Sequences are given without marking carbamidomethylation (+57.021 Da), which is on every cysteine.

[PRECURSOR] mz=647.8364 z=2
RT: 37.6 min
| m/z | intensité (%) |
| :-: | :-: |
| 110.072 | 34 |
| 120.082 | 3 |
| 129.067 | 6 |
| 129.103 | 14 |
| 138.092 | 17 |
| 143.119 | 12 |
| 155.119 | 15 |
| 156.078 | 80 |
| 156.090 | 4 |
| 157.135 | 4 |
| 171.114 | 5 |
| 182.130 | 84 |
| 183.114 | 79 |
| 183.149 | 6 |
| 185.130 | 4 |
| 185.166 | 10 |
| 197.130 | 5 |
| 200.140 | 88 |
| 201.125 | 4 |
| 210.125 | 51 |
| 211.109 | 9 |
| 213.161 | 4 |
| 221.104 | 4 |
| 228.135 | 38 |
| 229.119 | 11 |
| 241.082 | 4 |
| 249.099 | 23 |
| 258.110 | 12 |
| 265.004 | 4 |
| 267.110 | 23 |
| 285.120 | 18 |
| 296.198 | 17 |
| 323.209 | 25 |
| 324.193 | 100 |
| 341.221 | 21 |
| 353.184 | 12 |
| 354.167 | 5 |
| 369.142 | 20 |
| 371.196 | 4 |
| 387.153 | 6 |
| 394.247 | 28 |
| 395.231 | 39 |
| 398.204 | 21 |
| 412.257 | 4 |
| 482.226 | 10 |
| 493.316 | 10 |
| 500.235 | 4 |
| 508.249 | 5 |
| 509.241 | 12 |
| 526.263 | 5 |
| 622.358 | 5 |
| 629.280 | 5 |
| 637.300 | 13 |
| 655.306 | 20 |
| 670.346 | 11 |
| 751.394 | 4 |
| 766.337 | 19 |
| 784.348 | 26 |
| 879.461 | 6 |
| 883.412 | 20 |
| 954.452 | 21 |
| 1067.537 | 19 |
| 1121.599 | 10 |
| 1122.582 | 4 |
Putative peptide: QVLAVEEQLEH 99%
Modified residues: none | Mass error: +1.4 ppm | Cleavages seen: 9 of 10 | Protein: Ras-related protein Rab-9B (RAB9B, Q9NP90) | Residues: 171-181 | Precursor neutral mass: 1293.658 Da | Residues the ladder does not order: Q1-V2
Annotation: immonium H at 110.07; int(AV-CO) at 143.12; y1 at 156.08; int(LA-CO) at 157.14; int(AV) at 171.11; int(LA) at 185.13; int(VL-CO) at 185.17; a2 at 200.14; int(VE-CO) at 201.13; b2-H2O at 210.13; b2-NH3 at 211.11; int(VL) at 213.16; b2 at 228.14; int(VE) at 229.12; int(EQ) at 258.11; y2-H2O at 267.11; y2 at 285.12; b3-H2O at 323.21; b3-NH3 at 324.19; b3 at 341.22; int(EQL-H2O) at 353.18; int(EEQ-H2O) at 369.14; int(EQL) at 371.20; int(EEQ) at 387.15; b4-H2O at 394.25; b4-NH3 at 395.23; y3 at 398.20; b4 at 412.26; b5-H2O at 493.32; int(EEQL) at 500.24; y4-H2O at 508.25; y4-NH3 at 509.24; y4 at 526.26; b6-H2O at 622.36; y5-H2O at 637.30; y5 at 655.31; b7-H2O at 751.39; y6-H2O at 766.34; y6 at 784.35; b8-H2O at 879.46; y7 at 883.41; y8 at 954.45; y9 at 1067.54; b10-H2O at 1121.60; b10-NH3 at 1122.58

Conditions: Species of origin: Homo sapiens. Fragmentation method: HCD.